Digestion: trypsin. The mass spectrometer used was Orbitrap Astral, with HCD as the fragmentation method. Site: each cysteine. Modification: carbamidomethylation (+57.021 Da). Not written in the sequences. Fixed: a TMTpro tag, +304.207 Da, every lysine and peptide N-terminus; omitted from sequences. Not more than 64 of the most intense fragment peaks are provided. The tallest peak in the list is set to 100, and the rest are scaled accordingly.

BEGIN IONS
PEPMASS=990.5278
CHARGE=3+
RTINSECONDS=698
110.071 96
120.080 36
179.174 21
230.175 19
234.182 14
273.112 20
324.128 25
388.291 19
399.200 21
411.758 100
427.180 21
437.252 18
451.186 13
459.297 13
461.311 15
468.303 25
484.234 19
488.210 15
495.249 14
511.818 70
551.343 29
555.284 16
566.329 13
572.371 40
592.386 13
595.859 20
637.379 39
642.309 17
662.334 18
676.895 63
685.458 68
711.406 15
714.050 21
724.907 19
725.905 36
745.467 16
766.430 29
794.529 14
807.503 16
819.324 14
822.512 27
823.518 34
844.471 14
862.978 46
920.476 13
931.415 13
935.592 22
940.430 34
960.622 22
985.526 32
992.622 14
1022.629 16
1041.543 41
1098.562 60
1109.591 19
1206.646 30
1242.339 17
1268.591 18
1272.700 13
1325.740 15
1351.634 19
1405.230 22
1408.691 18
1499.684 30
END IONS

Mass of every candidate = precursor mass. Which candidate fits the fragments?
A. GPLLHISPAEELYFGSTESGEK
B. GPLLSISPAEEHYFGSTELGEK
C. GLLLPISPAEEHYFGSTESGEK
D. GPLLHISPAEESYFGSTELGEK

The answer is A.

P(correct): 98%
Annotated peaks: 110.071 [imm H], 120.080 [imm F], 411.758 [b5++], 427.180 [internal PAEE], 459.297 [b2+], 468.303 [b6++], 511.818 [b7++], 551.343 [b8-H2O++], 572.371 [b3+], 595.859 [b9++], 637.379 [y3+], 685.458 [b4+], 724.907 [b11++], 822.512 [b5+], 862.978 [b13++], 935.592 [b6+], 1022.629 [b7+], 1041.543 [y7+], 1098.562 [y8+], 1408.691 [y10+]